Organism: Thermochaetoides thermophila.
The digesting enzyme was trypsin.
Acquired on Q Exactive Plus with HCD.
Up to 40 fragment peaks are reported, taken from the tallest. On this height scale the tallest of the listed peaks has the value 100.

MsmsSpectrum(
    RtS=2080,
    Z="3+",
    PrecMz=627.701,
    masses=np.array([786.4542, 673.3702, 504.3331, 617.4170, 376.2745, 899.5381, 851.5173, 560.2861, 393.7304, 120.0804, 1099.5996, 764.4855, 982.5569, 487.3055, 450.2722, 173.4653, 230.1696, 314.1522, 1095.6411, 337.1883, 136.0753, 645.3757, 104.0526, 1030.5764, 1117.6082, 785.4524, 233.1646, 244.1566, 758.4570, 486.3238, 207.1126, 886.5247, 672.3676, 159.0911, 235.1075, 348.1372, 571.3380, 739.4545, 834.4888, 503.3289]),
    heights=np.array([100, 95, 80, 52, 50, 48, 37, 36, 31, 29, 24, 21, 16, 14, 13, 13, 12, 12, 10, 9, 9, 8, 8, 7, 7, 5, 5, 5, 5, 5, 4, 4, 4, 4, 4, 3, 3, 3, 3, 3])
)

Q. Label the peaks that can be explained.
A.
y1 376.2745
y2 504.3331
y3 617.4170
y4 764.4855
y5 851.5173
y6 982.5569
y7 1095.6411
b3 560.2861
b4 673.3702
b5 786.4542
b6 899.5381
b7 1030.5764
b8 1117.6082
y2-H2O 486.3238
y2-NH3 487.3055
y2-NH3++ 244.1566
y5-NH3 834.4888
b8-H2O 1099.5996
a4 645.3757
a5 758.4570
int. SF-CO 207.1126
int. SF 235.1075
imm M 104.0526
imm F 120.0804
cleaved tag 230.1696

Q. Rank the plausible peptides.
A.
  [TMT6plex]-DSQIILMSFLQK[TMT6plex] - 99%

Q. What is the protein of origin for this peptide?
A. chitin synthase (CTHT_0059710, G0SEU2, Chaetomium thermophilum), residues 804 to 815.

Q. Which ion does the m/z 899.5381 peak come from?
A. m/z 899.5381 is assigned as b6, that is, the first 6 residues (DSQIIL), charge 1+.

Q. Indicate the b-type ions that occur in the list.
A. b3, b4, b5, b6, b7 and b8.

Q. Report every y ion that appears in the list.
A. y1, y2, y3, y4, y5, y6 and y7.